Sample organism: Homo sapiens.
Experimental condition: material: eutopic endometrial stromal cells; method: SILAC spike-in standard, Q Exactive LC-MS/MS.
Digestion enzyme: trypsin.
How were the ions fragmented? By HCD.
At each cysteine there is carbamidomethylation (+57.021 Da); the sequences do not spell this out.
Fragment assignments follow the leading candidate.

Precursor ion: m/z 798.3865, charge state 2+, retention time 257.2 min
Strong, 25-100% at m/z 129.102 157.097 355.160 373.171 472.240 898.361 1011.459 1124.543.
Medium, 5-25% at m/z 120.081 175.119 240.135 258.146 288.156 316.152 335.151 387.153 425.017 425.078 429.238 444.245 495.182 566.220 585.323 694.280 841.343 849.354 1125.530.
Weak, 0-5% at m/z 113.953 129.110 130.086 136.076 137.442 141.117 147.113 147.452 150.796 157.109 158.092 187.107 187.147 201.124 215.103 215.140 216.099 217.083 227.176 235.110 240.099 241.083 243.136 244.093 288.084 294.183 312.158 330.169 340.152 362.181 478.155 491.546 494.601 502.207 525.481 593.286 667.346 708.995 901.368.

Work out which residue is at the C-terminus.
R, that is, arginine.

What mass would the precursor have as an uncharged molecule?
Take the m/z, subtract 1.00728, multiply what remains by 2, and you get 1594.758 Da.

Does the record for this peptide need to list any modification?
Yes. Present: carbamylation on the N-terminus.

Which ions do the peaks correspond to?
120.081 [Imm-F], 129.102 [a_1], 157.097 [b_1], 157.109 [y_1-H2O], 158.092 [y_1-NH3], 175.119 [y_1], 187.107 [int(DV-CO)], 215.103 [int(DV)], 217.083 [int(TD)], 227.176 [int(II)], 240.135 [b_2-H2O], 258.146 [b_2], 316.152 [int(TDV)], 335.151 [y_2], 355.160 [b_3-H2O], 373.171 [b_3], 429.238 [int(TDVI)], 444.245 [a_4], 472.240 [b_4], 478.155 [y_3-NH3], 495.182 [y_3], 566.220 [y_4], 585.323 [b_5], 694.280 [y_5], 841.343 [y_6], 898.361 [y_7], 1011.459 [y_8], 1124.543 [y_9]

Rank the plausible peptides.
(+43.01)-ITDVIIGFQACCR
Confidence: 99%